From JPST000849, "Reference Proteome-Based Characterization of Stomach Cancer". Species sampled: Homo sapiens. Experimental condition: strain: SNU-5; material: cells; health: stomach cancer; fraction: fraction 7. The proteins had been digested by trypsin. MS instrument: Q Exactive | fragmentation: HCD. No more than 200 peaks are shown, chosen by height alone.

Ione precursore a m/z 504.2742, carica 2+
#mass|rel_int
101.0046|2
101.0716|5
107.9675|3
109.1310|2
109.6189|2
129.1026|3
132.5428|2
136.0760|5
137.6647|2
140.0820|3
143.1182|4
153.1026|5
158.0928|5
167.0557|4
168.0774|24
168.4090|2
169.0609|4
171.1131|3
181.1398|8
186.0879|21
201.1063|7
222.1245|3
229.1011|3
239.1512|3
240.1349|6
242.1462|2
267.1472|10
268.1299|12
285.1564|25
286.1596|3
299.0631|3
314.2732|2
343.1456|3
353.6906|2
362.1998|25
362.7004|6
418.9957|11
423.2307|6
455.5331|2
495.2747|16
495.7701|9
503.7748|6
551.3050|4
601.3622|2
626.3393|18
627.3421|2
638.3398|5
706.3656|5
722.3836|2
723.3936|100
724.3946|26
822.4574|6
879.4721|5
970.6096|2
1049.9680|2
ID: QGVPMNSLR(+6.02) (prob. 99%)
PTMs: a heavy SILAC label on R9
Precursor error: +1.3 ppm
Intensity explained: 71%
Bond coverage: 4 of 8
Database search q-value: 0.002
Protein's organism: Homo sapiens
Measured neutral mass: 1006.534 Da
Stretches of unproven order: Q1-G2, M5-L8
Matched peaks:
ion	m/z
a1	101.0716
a2	158.0928
b2-H2O	168.0774
b2-NH3	169.0609
y1	181.1398
b2	186.0879
internal-PM-CO	201.1063
internal-PM	229.1011
y4-H2O^2+	239.1512
b3-H2O	267.1472
b3-NH3	268.1299
b3	285.1564
b3 13C	286.1596
internal-PMN	343.1456
y6-NH3^2+	353.6906
y6^2+	362.1998
y6^2+ 13C	362.7004
y5	626.3393
y5 13C	627.3421
y6-NH3	706.3656
y6	723.3936
y6 13C	724.3946
y7	822.4574